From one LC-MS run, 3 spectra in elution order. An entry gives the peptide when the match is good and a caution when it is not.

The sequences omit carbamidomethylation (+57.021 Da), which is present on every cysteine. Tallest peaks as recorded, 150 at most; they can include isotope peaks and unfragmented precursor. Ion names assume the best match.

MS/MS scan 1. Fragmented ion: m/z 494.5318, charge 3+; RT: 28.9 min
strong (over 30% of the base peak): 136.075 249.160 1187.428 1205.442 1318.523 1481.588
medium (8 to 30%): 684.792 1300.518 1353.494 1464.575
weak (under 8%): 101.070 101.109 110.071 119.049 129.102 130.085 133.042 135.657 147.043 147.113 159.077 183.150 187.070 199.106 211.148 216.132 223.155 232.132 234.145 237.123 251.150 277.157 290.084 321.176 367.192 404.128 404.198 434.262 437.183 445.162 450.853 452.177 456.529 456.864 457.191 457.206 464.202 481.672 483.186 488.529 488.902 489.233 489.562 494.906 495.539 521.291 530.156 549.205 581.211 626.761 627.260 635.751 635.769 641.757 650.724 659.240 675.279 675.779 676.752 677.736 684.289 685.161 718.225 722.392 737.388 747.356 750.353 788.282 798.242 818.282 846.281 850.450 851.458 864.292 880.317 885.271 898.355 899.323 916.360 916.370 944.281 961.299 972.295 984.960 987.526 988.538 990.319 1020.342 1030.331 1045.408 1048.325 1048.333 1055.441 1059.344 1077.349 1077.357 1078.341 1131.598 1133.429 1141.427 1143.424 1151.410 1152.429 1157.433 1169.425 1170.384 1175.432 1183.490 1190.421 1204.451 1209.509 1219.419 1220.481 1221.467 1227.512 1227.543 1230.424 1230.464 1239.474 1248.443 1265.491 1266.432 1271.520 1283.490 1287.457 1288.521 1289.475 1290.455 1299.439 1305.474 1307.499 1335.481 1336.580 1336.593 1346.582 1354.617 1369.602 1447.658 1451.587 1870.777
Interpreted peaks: 147.113 is y1, 234.145 is y2, 321.176 is y3, 434.262 is y4, 521.291 is y5, 1045.408 is y9, 1205.442 is y10, 1318.523 is y11, 277.157 is b2, 437.183 is b3, 718.225 is b5, 846.281 is b6, 961.299 is b7, 1048.333 is b8, 1248.443 is b10, 1335.481 is b11, 129.102 is y1-H2O, 130.085 is y1-NH3, 216.132 is y2-H2O, 747.356 is y7-NH3, 1187.428 is y10-H2O, 1300.518 is y11-H2O, 944.281 is b7-NH3, 1030.331 is b8-H2O, 1230.424 is b10-H2O, 249.160 is a2, 818.282 is a6, 1020.342 is a8, 488.529 is precursor-H2O 3+, 1481.588 is precursor, 101.070 is immonium Q, 101.109 is immonium K, 133.042 is immonium C(cam), 136.075 is immonium Y
Top candidate: YICENQDSISSK, carrying a calcium ion in place of two protons (+37.947 Da) at an undetermined site - 0.90

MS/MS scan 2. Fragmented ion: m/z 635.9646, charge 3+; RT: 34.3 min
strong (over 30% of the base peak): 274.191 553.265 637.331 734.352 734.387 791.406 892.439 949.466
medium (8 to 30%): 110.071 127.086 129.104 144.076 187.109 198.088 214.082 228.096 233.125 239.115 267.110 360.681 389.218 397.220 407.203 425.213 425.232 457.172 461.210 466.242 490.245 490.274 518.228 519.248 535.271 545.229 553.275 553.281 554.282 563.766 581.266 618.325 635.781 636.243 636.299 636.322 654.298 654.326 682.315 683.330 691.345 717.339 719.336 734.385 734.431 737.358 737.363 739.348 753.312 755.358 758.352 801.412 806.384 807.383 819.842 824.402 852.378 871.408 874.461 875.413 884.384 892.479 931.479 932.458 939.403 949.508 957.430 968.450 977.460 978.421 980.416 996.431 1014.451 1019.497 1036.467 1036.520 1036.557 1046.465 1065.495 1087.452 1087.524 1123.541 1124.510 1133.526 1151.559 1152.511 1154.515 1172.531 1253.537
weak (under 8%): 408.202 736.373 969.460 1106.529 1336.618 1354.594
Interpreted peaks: 274.191 is y2, 389.218 is y3, 734.385 is y6, 791.406 is y7, 892.439 is y8, 949.466 is y9, 1036.520 is y10, 239.115 is b2, 425.213 is b4, 553.275 is b5, 654.326 is b6, 755.358 is b7, 957.430 is b9, 1014.451 is b10, 1172.531 is b12, 874.461 is y8-H2O, 875.413 is y8-NH3, 931.479 is y9-H2O, 932.458 is y9-NH3, 466.242 is y9-H2O 2+, 1019.497 is y10-NH3, 1133.526 is y11-H2O, 1336.618 is y13-NH3, 407.203 is b4-H2O, 535.271 is b5-H2O, 737.358 is b7-H2O, 852.378 is b8-H2O, 939.403 is b9-H2O, 996.431 is b10-H2O, 1154.515 is b12-H2O, 397.220 is a4, 187.109 is internal SV, 110.071 is immonium H
Top candidate: HTSVQTTS[+27.9949]SGTGPFTDVR - 0.65; HTSVQTTSS[+27.9949]GTGPFTDVR - 0.10; HTSVQT[+27.9949]TSSGTGPFTDVR - 0.05; HTSVQTT[+27.9949]SSGTGPFTDVR - 0.05
These differ only in where the modification sits.

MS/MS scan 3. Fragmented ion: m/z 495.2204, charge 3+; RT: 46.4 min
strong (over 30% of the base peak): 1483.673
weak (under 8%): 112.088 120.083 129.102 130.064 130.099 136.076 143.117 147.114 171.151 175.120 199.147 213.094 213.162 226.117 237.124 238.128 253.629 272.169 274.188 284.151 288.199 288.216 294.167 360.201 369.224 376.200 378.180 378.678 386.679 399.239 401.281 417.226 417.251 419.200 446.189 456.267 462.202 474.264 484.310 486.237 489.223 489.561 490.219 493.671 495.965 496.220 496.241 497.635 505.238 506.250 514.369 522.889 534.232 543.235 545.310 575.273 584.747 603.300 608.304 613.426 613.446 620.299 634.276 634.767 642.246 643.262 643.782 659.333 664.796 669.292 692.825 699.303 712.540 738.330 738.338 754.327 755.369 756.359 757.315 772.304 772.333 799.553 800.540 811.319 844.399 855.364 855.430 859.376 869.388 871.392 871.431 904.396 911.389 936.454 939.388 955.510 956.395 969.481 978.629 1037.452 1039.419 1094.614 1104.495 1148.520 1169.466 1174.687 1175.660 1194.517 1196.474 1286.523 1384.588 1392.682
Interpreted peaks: 175.120 is y1, 288.199 is y2, 417.251 is y3, 545.310 is y4, 643.262 is y10 2+, 1384.588 is y11, 462.202 is y11 3+, 199.147 is b2, 939.388 is b8, 1196.474 is b10, 399.239 is y3-H2O, 634.276 is y10-H2O 2+, 634.767 is y10-NH3 2+, 171.151 is a2, 489.223 is precursor-H2O 3+, 489.561 is precursor-NH3 3+, 1483.673 is precursor, 112.088 is immonium R-NH3
Top candidate: VVWCAVGEQELR plus a calcium ion in place of two protons (+37.947 Da), site not determined - 0.40

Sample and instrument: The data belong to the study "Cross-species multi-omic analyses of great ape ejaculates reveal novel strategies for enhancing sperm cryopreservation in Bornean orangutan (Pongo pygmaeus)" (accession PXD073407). Species in the dataset: Pan troglodytes and Pongo pygmaeus. Recorded for this sample: material: seminal plasma. Digestion enzyme: trypsin. Instrument of acquisition: Orbitrap Fusion.